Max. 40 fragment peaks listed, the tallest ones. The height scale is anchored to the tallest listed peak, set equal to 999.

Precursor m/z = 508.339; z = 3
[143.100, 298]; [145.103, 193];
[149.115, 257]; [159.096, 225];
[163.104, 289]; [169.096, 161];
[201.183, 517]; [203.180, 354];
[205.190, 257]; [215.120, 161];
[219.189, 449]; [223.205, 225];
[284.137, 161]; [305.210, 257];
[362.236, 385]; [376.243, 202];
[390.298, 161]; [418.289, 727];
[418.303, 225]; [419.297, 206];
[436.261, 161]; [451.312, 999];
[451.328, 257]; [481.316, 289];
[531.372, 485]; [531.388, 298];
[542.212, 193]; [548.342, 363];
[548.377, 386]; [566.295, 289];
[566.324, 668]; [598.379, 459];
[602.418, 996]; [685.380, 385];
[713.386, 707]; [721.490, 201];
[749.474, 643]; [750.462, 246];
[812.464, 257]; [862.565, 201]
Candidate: [iTRAQ8plex]-LLAFLLPK[iTRAQ8plex]
Confidence: 99%
Calculated monoisotopic mass: 1522.0108 Da; Explained intensity: 31%; Bonds covered: 7 of 7; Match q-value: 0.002
Ion assignments: 305.210 [tag ion], 390.298 [a1], 418.303 [b1], 451.312 [y1], 531.388 [b2], 548.377 [y2], 602.418 [b3], 721.490 [a4], 749.474 [b4], 862.565 [b5]

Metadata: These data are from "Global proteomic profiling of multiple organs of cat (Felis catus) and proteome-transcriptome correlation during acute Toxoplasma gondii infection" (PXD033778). Sample from Felis catus. Sample details: time: 7 days post-infection. The digestion used trypsin. The peptides were measured on TripleTOF 5600.